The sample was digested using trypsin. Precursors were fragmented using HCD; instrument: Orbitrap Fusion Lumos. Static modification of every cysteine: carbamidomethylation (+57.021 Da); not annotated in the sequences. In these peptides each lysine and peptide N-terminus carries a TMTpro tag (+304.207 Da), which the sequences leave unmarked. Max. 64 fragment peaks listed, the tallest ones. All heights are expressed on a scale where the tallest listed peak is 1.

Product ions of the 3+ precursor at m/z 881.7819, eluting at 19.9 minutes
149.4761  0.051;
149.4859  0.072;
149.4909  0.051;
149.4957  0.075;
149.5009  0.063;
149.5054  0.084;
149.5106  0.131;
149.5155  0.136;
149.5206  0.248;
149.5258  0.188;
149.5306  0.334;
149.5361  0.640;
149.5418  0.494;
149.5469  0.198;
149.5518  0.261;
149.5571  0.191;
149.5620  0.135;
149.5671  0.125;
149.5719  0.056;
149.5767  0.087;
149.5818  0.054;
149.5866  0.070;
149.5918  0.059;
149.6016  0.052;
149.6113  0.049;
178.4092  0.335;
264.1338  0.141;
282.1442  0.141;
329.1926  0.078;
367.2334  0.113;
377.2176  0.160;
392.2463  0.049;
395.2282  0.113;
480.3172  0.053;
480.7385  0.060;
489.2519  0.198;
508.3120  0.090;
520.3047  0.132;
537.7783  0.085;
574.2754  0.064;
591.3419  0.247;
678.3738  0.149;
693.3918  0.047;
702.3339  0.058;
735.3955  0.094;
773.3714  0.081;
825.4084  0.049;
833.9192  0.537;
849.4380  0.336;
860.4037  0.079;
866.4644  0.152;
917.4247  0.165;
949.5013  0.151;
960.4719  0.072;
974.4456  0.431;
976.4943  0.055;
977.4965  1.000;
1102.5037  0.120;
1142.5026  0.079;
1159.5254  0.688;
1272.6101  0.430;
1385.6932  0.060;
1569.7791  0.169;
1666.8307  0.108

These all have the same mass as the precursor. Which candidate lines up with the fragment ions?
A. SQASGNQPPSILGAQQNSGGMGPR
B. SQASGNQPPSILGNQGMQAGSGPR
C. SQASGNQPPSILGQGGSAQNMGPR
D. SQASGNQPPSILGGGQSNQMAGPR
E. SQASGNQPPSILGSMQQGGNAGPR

Answer: C
Matched b and y ions stand at 16 for A, 16 for B, 21 for C, 17 for D and 15 for E.

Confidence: 0.99
Peak labels: 264.1338 = PPS-H2O internal | 282.1442 = PPS internal | 329.1926 = y3 | 392.2463 = b1 | 395.2282 = PPSI internal | 508.3120 = PPSIL internal | 520.3047 = b2 | 574.2754 = y5 | 591.3419 = b3 | 678.3738 = b4 | 702.3339 = y6 | 735.3955 = b5 | 773.3714 = y7 | 825.4084 = y17-NH3^2 | 833.9192 = y17^2 | 849.4380 = b6 | 860.4037 = y8 | 917.4247 = y9 | 949.5013 = a7 | 960.4719 = b7-NH3 | 974.4456 = y10 | 977.4965 = b7 | 1102.5037 = y11 | 1142.5026 = y12-NH3 | 1159.5254 = y12 | 1272.6101 = y13 | 1385.6932 = y14 | 1569.7791 = y16 | 1666.8307 = y17